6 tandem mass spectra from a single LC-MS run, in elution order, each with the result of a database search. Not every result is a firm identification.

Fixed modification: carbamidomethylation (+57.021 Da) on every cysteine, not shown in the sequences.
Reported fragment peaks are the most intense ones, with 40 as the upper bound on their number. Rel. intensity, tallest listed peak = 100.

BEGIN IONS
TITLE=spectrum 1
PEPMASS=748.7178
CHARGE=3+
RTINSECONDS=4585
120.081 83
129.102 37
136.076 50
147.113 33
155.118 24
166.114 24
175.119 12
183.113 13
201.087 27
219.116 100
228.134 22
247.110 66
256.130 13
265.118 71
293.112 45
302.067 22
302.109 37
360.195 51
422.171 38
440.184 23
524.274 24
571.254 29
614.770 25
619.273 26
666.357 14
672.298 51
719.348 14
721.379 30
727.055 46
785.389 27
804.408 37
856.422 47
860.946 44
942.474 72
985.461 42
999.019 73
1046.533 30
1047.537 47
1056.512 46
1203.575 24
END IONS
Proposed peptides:
* M[+15.9949]VLYLKEDQLEYLEERR as its M+1 isotope, fairly high
Molecular formula: C99H159N25O32S | Calculated monoisotopic mass: 2242.1304 Da | Observed mass: 2243.132 Da (M+1 peak) | Order not fixed by the main ion series: M1-V2, K6-E15
Ion assignments: 136.076 immonium Y, 166.114 y2^2, 175.119 y1, 183.113 b2-CH4SO, 219.116 a2, 247.110 b2, 360.195 b3, 727.055 p-CH4SO^3, 804.408 y12^2, 860.946 y13^2, 942.474 y14^2, 999.019 y15^2

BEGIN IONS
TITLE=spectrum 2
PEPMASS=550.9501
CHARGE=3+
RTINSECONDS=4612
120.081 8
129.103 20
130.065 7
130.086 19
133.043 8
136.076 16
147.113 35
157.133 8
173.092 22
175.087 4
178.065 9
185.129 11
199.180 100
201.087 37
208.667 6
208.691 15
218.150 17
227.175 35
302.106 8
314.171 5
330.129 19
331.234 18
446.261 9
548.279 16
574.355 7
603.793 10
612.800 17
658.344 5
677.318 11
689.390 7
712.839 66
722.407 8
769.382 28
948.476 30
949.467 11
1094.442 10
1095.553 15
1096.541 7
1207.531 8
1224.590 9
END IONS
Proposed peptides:
* ILAEEFGW[+15.9949]DKDLAK, medium
Observed mass: 1649.828 Da
Ion assignments: 120.081 immonium F, 129.103 y1-H2O, 130.086 y1-NH3, 147.113 y1, 157.133 internal-LA-CO, 173.092 internal-AE-CO, 185.129 internal-LA, 199.180 a2, 201.087 internal-AE, 218.150 y2, 227.175 b2, 314.171 internal-LAE, 330.129 internal-AEE, 331.234 y3, 446.261 y4, 548.279 y9^2, 574.355 y5, 603.793 y10-H2O^2, 612.800 y10^2, 677.318 y11^2, 689.390 y6, 712.839 y12^2, 769.382 y13^2, 948.476 y8, 1095.553 y9, 1224.590 y10

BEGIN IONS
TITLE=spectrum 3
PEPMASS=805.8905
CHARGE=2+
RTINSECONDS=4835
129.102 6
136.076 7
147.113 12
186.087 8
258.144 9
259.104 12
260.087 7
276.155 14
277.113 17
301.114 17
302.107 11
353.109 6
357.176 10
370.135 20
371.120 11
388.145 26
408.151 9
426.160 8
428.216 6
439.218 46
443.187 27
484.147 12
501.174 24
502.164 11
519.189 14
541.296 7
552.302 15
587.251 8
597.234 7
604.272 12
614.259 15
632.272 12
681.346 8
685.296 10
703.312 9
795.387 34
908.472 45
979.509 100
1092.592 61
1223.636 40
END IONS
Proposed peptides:
* SN[+0.9840]GQMLAINEIYEK, high
Molecular formula: C69H111N17O25S | Calculated monoisotopic mass: 1609.7658 Da | Observed mass: 1609.766 Da | Order not fixed by the main ion series: S1-G3
Ion assignments: 129.102 y1-H2O, 136.076 immonium Y, 147.113 y1, 186.087 internal-GQ, 258.144 y2-H2O, 260.087 b3, 276.155 y2, 301.114 internal-N[+0.9840]GQ, 357.176 internal-INE, 370.135 b4-H2O, 371.120 b4-NH3, 388.145 b4, 428.216 internal-AINE, 439.218 y3, 501.174 b5-H2O, 502.164 b5-NH3, 519.189 b5, 552.302 y4, 604.272 a6, 614.259 b6-H2O, 632.272 b6, 681.346 y5, 685.296 b7-H2O, 703.312 b7, 795.387 y6, 908.472 y7, 979.509 y8, 1092.592 y9, 1223.636 y10

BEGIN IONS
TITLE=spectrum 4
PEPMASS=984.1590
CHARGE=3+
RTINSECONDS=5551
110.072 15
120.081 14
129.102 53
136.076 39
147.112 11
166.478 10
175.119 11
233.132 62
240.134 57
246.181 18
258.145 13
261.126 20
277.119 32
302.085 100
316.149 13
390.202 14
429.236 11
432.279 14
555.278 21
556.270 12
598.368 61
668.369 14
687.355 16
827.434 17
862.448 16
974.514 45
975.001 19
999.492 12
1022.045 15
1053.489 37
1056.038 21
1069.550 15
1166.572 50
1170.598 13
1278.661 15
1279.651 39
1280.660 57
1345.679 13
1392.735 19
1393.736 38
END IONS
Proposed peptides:
* FELFINKHELCNAYTELNDPVVQR as its M+1 isotope, fairly high
Molecular formula: C132H201N35O40S | Calculated monoisotopic mass: 2948.4491 Da | Observed mass: 2949.455 Da (M+1 peak) | Order not fixed by the main ion series: F1-E2, F4-Y14, E16-L17, N18-D19, P20-Q23
Ion assignments: 110.072 immonium H, 120.081 immonium F, 136.076 immonium Y, 175.119 y1, 277.119 b2, 390.202 b3, 598.368 y5, 827.434 y7, 1053.489 b17-NH3^2, 1069.550 y9, 1170.598 y10

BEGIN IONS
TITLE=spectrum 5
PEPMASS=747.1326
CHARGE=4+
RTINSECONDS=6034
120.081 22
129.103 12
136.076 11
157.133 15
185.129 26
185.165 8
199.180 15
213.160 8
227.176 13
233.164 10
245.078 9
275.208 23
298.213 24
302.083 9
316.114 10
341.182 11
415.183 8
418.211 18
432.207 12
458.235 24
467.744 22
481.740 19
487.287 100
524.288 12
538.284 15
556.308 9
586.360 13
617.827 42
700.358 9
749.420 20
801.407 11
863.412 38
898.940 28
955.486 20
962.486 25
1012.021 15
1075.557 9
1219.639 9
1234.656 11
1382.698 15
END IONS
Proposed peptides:
* FCKQEGLVLLADEVYQENVYVPDKK as its M+1 isotope, fairly high
Molecular formula: C135H210N32O42S | Calculated monoisotopic mass: 2983.5001 Da | Observed mass: 2984.501 Da (M+1 peak) | Order not fixed by the main ion series: F1-L7, A11-V14, Q16-V19, P22-D23
Ion assignments: 120.081 immonium F, 129.103 y1-H2O, 136.076 immonium Y, 157.133 internal-LA-CO, 185.129 internal-LA, 185.165 internal-LV-CO, 199.180 internal-LL-CO, 213.160 internal-LV, 227.176 internal-LL, 245.078 internal-DE, 275.208 y2, 298.213 internal-LLA, 316.114 internal-ADE, 341.182 internal-PDK, 415.183 internal-ADEV, 432.207 b7^2, 481.740 b8^2, 487.287 y4, 538.284 b9^2, 586.360 y5, 749.420 y6, 863.412 b7, 898.940 y15^2, 955.486 y16^2, 962.486 b8, 1012.021 y17^2, 1075.557 b9, 1219.639 y10, 1382.698 y11

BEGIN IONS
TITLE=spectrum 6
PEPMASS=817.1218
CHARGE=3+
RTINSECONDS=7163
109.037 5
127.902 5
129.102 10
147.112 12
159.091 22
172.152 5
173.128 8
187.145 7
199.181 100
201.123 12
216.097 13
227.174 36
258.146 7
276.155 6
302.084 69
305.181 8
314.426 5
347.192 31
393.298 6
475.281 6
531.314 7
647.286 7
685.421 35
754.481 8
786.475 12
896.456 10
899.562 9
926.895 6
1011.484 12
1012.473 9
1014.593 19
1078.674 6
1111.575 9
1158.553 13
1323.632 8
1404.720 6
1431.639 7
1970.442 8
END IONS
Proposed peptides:
* LITGGTDNHLLLWDLTPLGLTGK as its M+1 isotope, fairly high
Molecular formula: C112H182N28O33 | Calculated monoisotopic mass: 2447.3424 Da | Observed mass: 2448.344 Da (M+1 peak) | Order not fixed by the main ion series: T3-W13, P17-L18, G19-L20, T21-G22
Ion assignments: 129.102 y1-H2O, 147.112 y1, 159.091 immonium W, 199.181 a2, 201.123 y4-NH3^2, 216.097 internal-TGG, 227.174 b2, 305.181 y3, 475.281 y5, 685.421 y7, 786.475 y8, 899.562 y9, 1014.593 y10, 1111.575 y21^2

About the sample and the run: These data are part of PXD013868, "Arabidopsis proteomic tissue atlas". Origin (species): Arabidopsis thaliana. The sample: strain: Columbia-0; genotype: wild type. The proteins had been digested by trypsin. The instrument was Q Exactive HF, and the fragmentation method was HCD.